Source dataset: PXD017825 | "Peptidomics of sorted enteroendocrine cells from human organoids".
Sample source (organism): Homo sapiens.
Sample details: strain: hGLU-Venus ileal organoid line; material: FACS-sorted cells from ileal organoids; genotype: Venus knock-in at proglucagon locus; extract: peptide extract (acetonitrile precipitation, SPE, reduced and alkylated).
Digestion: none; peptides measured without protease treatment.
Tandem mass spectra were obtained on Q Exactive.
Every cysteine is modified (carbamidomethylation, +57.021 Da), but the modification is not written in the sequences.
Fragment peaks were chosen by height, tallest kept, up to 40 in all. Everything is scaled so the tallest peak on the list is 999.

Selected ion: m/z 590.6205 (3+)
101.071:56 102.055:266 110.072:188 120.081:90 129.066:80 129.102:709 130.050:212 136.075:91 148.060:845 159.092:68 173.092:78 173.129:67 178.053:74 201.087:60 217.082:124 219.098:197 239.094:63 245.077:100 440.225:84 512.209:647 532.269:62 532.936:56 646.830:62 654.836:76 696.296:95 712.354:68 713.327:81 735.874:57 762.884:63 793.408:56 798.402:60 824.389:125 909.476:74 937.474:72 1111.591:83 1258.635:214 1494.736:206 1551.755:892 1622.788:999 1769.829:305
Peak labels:
148.060 → y1+ +E
219.098 → y2+ +A
1258.635 → y12+
512.209 → b4+
696.296 → b6+ +PS
824.389 → b7+ +K
937.474 → b8+ +I
654.836 → b11++ +KWG
712.354 → b12++ +D
1494.736 → b13+ +A
1551.755 → b14+ +G
1622.788 → b15+ +A
130.050 → y1-H2O+
201.087 → y2-H2O+
909.476 → a8+
129.066 → AG internal
101.071 → immonium Q
102.055 → immonium E
159.092 → immonium W
Likeliest peptide: [Gln->pyro-Glu]-QERDPSKIKWGDAGAE (almost certain)
Mods: cyclisation to pyroglutamate on the N-terminus
Chemical formula: C76H116N22O27
Calculated mass: 1768.8380 Da
Error: +0.9 ppm
Explained intensity: 67%
Bond coverage: 9 of 15
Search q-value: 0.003
Source protein: Glyceraldehyde-3-phosphate dehydrogenase (GAPDH, P04406)
Organism: Homo sapiens
Neutral mass: 1768.840 Da